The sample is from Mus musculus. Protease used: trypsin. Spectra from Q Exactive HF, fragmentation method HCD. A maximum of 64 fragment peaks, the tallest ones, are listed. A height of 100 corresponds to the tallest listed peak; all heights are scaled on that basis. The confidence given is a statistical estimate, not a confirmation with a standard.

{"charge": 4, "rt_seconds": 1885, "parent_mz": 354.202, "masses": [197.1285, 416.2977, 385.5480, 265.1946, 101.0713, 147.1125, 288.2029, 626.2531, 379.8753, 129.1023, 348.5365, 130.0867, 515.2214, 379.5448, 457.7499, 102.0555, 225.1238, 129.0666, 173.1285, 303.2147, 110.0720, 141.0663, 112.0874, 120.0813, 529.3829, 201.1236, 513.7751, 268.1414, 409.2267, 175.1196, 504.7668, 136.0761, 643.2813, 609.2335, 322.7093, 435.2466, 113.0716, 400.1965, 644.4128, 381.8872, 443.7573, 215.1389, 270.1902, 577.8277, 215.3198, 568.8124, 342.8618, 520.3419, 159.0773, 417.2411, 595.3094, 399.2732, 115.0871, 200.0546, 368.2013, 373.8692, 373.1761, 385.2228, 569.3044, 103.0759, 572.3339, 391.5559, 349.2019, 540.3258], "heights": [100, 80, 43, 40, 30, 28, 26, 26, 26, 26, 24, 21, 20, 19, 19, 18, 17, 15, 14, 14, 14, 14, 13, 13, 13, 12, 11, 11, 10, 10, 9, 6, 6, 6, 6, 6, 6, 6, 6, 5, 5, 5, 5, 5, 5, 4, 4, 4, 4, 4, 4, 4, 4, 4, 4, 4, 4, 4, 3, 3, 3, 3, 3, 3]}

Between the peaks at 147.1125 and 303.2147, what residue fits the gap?
Taking the difference yields 156.1022, in agreement with arginine (R), residue mass 156.1011.

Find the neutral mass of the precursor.
Multiplying (m/z − 1.00728) by 4 gives a neutral mass of 1412.779 Da.

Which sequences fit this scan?
ELQRENDLLRK (99%)

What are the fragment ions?
imm Q = 101.0713, a(1) = 102.0555, imm R-NH3 = 112.0874, y(1)-H2O = 129.1023, y(1)-NH3 = 130.0867, y(1) = 147.1125, a(2) = 215.1389, b(2)-H2O = 225.1238, y(4)^2 = 265.1946, y(2) = 303.2147, y(5)^2 = 322.7093, y(8)^3 = 348.5365, y(3)-NH3 = 399.2732, internal REN = 400.1965, y(3) = 416.2977, y(7)-H2O^2 = 435.2466, internal REND = 515.2214, y(4) = 529.3829, y(5) = 644.4128

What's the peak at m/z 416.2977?
m/z 416.2977 = y(3); the last 3 residues (LRK), charge 1+.

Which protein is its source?
ERC protein 2 (Erc2, Q6PH08), residues 156 to 166.

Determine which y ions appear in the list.
y1, y2, y3, y4, y5 and y8.

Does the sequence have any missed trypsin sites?
Missed after R4 and R10; count 2.